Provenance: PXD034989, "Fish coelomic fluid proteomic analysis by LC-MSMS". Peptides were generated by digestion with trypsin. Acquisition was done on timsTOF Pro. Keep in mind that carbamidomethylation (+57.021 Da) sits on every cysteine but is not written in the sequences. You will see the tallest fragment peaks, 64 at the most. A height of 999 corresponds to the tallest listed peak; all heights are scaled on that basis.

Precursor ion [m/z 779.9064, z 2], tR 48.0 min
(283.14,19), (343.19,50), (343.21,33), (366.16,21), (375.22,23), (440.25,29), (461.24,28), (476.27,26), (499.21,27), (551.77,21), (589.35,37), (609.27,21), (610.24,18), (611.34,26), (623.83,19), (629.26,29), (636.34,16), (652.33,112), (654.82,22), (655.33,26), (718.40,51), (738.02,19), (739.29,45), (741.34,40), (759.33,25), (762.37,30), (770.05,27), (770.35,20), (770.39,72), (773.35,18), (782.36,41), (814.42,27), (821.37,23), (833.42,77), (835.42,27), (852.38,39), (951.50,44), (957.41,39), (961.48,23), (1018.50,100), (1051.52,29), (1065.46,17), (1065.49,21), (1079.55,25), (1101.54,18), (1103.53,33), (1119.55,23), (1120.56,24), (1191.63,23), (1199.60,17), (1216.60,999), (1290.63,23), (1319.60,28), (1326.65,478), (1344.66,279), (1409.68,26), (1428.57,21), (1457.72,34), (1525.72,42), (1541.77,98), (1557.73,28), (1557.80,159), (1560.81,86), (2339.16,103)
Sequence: TLQPTGQDELTDLK
Est. probability: 99%
Formula: C66H111N17O26; Calculated monoisotopic mass: 1557.7886 Da; Precursor error: +6.2 ppm; Matched intensity: 58%; Bond coverage: 11 of 13; Precursor neutral mass: 1557.798 Da; Order not fixed by the main ion series: D12-K14
Identified fragments: b(3) = 343.19, y(3) = 375.22, b(4) = 440.25, y(4) = 476.27, internal-PTGQD = 499.21, y(10)-NH3^2 = 551.77, y(5) = 589.35, y(6) = 718.40, y(7) = 833.42, y(8) = 961.48, y(9) = 1018.50, y(10)-H2O = 1101.54, y(10) = 1119.55, y(10) isotope = 1120.56, y(11) = 1216.60, y(12)-H2O = 1326.65, y(12) = 1344.66, y(13) = 1457.72